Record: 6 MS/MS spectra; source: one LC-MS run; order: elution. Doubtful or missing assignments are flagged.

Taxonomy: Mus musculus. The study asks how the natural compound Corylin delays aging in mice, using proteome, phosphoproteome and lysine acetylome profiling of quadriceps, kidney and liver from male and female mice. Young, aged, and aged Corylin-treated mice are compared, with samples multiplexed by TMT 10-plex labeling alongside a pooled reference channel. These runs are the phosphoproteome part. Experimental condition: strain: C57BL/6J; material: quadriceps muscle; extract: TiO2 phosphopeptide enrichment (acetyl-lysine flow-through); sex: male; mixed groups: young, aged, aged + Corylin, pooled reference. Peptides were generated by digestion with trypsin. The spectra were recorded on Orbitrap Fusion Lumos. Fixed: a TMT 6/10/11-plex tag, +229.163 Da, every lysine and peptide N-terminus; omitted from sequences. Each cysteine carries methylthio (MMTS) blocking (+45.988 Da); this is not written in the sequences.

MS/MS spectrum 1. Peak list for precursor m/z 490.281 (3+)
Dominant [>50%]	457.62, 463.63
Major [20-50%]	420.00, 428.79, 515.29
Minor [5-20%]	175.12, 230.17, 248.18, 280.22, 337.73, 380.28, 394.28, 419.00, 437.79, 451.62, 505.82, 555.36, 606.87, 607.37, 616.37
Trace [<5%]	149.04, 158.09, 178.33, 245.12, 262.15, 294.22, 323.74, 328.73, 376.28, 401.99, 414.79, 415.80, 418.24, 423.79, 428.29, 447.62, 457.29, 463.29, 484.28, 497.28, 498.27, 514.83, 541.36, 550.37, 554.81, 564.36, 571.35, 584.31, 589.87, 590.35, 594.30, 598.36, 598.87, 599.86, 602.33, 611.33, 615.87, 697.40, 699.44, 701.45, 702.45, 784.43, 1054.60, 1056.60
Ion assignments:
y1: 175.12
y2: 262.15
y4: 418.24
y5: 515.29
b1^2+: 294.22
b2^2+: 337.73
b3^2+: 394.28
b6^2+: 554.81
y1-NH3: 158.09
y2-NH3: 245.12
y5-H2O: 497.28
y5-NH3: 498.27
y6-H3PO4: 584.31
y7-H3PO4: 697.40
y8-H3PO4: 784.43
b2-H2O^2+: 328.73
b4-H3PO4^2+: 428.79
b6-H3PO4^2+: 505.82
b7-H3PO4^2+: 555.36
b8-H3PO4^2+: 598.87
p-H3PO4^3+: 457.62
p-H2O^3+: 484.28
cleaved tag: 230.17
Candidates: {"KSLS(ph)PGVSR": "95%"}
Mods: phosphorylation on S4; Molecular formula: C55[13C]8H112N15[15N]2O20P; Monoisotopic mass: 1467.8216 Da

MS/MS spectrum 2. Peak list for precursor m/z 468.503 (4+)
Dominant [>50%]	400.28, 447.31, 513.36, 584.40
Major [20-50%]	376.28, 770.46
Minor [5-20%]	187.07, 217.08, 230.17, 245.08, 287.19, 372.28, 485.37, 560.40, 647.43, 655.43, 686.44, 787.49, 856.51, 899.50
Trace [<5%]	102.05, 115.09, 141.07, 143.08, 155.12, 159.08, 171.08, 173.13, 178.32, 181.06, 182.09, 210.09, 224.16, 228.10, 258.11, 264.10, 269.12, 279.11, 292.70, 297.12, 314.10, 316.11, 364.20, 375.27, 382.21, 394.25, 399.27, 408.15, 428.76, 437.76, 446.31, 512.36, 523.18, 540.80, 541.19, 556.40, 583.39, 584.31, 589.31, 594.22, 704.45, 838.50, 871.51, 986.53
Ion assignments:
y1: 376.28
y2: 447.31
y2^2+: 224.16
y3: 560.40
y4: 647.43
y5: 704.45
b1: 287.19
b2: 400.28
b3: 513.36
b4: 584.40
b5: 655.43
b6: 770.46
b7: 899.50
b8: 986.53
y5-H2O: 686.44
y6-H3PO4: 787.49
y6-H3PO4^2+: 394.25
y7-H3PO4^2+: 437.76
a2: 372.28
a3: 485.37
a4: 556.40
a7: 871.51
int. AA-CO: 115.09
int. AA: 143.08
int. AD-CO: 159.08
int. AD: 187.07
int. ES: 217.08
int. DE: 245.08
int. AAD: 258.11
int. ADE: 316.11
immonium E: 102.05
cleaved tag: 230.17
Candidates: {"GILAADEST(ph)GSIAK": "95%"}
Mods: phosphorylation on T9; Molecular formula: C72[13C]8H138N17[15N]2O29P; Monoisotopic mass: 1869.9855 Da

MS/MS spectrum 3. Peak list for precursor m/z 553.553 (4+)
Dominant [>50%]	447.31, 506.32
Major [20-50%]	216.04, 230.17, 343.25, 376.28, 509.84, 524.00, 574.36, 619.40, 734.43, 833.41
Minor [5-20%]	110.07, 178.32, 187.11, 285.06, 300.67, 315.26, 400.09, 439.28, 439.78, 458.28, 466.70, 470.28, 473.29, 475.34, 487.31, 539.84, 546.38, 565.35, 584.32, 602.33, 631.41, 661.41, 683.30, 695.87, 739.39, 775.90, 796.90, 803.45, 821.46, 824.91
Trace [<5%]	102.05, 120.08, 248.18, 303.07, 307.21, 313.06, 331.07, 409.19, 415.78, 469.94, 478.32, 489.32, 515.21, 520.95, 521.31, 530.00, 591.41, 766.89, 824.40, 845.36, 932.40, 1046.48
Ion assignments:
y1: 376.28
y2: 447.31
y3: 546.38
y4: 661.41
y5^2+: 509.84
y6^2+: 574.36
y7^2+: 695.87
y8^2+: 739.39
y9^2+: 796.90
b1: 343.25
b2: 506.32
b3: 619.40
b4: 734.43
b5: 821.46
b8^2+: 775.90
b9^2+: 833.41
y6-H2O^2+: 565.35
b5-H2O: 803.45
b6-H2O: 1046.48
b8-H2O^2+: 766.89
b9-H2O^2+: 824.40
a1: 315.26
a2: 478.32
a3: 591.41
int. SY(ph)-CO: 303.07
int. SY(ph)-H2O: 313.06
int. SY(ph): 331.07
int. KD: 473.29
int. EK: 487.31
int. EKD-H2O: 584.32
int. EKD: 602.33
int. Y(ph)EKD: 845.36
immonium E: 102.05
immonium Y(ph): 216.04
cleaved tag: 230.17
b9-H2O^2+ isotope: 824.91
Candidates: {"LYIDSY(ph)EKDVAK": "99%"}
Mods: phosphorylation on Y6; Molecular formula: C90[13C]12H163N17[15N]3O31P; Monoisotopic mass: 2210.1844 Da

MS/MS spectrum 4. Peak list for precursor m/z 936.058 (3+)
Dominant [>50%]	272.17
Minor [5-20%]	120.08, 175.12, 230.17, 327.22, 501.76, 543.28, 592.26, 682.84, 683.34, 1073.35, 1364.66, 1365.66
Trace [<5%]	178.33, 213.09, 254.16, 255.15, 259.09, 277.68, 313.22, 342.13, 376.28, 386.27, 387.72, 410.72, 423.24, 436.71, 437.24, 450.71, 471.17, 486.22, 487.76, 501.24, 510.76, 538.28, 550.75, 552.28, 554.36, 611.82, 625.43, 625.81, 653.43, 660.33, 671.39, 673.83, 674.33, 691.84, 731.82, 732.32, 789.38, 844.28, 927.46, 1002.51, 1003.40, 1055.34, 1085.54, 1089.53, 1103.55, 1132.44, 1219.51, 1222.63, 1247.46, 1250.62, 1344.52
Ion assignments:
y1: 175.12
y2: 272.17
y4: 501.24
y8: 1003.40
y9: 1132.44
y10: 1247.46
y11: 1344.52
b1: 386.27
b5^2+: 450.71
b6^2+: 486.22
b7^2+: 550.75
b10^2+: 731.82
y2-H2O: 254.16
y2-NH3: 255.15
b3-H3PO4: 554.36
b3-H3PO4^2+: 277.68
b4-H3PO4: 653.43
b4-H3PO4^2+: 327.22
b6-H3PO4^2+: 437.24
b7-H3PO4: 1002.51
b7-H3PO4^2+: 501.76
b8-H3PO4: 1103.55
b8-H3PO4^2+: 552.28
b8-H2O^2+: 592.26
b9-H3PO4: 1250.62
b9-H3PO4^2+: 625.81
b10-H3PO4: 1364.66
b10-H3PO4^2+: 682.84
int. PD: 213.09
int. EE: 259.09
int. PDE: 342.13
int. PDEE: 471.17
immonium F: 120.08
cleaved tag: 230.17
b10-H3PO4^2+ isotope: 683.34
b10^2+ isotope: 732.32
b10-H3PO4 isotope: 1365.66
Candidates: {"RVS(ph)VCAETFNPDEEEEDNDPR": "99%"}
Mods: phosphorylation on S3; Molecular formula: C108[13C]4H174N30[15N]O47PS2; Monoisotopic mass: 2805.1462 Da

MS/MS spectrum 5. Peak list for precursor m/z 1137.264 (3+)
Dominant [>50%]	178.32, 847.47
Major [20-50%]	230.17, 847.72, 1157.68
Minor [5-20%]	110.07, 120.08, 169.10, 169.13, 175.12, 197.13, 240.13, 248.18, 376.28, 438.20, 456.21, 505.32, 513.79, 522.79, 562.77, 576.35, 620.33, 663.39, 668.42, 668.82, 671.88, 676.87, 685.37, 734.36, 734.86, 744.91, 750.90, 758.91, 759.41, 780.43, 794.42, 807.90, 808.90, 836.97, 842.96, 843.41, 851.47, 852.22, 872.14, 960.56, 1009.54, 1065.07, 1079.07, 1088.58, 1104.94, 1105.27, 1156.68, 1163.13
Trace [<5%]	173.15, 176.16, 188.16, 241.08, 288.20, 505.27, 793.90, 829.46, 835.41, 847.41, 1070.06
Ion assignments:
y1: 376.28
y2: 505.32
y3: 576.35
y4: 663.39
y6: 847.47
y7: 960.56
y9: 1156.68
b8^2+: 562.77
b11^2+: 734.36
b12^2+: 807.90
b13^2+: 843.41
y6-H2O: 829.46
b4-H2O: 668.42
b8-H3PO4^2+: 513.79
b10-H2O^2+: 668.82
b11-H3PO4^2+: 685.37
b12-H3PO4^2+: 758.91
b13-H3PO4^2+: 794.42
int. PAA: 240.13
int. PAASE: 456.21
immonium F: 120.08
cleaved tag: 230.17
b11^2+ isotope: 734.86
y9 isotope: 1157.68
Candidates: {"RRGSGS(ph)VDETLFALPAASEPVIPSSAEK": "45%", "RRGS(ph)GSVDETLFALPAASEPVIPSSAEK": "40%", "RRGSGSVDET(ph)LFALPAASEPVIPSSAEK": "5%"}

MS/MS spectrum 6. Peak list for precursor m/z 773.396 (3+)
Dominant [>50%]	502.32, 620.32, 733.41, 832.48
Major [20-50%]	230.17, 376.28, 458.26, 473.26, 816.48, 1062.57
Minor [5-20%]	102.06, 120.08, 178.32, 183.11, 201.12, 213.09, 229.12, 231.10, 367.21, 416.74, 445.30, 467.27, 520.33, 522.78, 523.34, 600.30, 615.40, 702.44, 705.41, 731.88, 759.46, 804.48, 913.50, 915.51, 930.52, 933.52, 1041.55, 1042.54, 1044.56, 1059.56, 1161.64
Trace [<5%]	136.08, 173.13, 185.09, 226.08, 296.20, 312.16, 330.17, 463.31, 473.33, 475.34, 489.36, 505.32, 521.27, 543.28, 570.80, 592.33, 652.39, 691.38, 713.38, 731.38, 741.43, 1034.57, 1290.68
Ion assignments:
y1: 376.28
y2: 543.28
y3: 600.30
y4: 713.38
b3: 473.26
b4: 620.32
b5: 733.41
b6: 832.48
b7: 933.52
b8: 1062.57
b9: 1161.64
b10: 1290.68
y2-H3PO4: 445.30
y3-H3PO4: 502.32
y4-H3PO4: 615.40
y5-H3PO4: 702.44
y6-H3PO4: 759.46
y7-H3PO4: 816.48
y8-H3PO4: 930.52
y9-H3PO4: 1059.56
b7-H2O: 915.51
b8-H2O: 1044.56
a4: 592.33
a5: 705.41
a6: 804.48
a8: 1034.57
int. VT-CO: 173.13
int. VT-H2O: 183.11
int. VT: 201.12
int. TE-H2O: 213.09
int. EV: 229.12
int. TE: 231.10
int. VTE-H2O: 312.16
int. VTE: 330.17
immonium E: 102.06
immonium F: 120.08
cleaved tag: 230.17
Candidates: {"GADFLVTEVENGGSLGS(ph)K": "99%"}
Mods: phosphorylation on S17; Molecular formula: C92[13C]8H163N22[15N]2O36P; Monoisotopic mass: 2317.1609 Da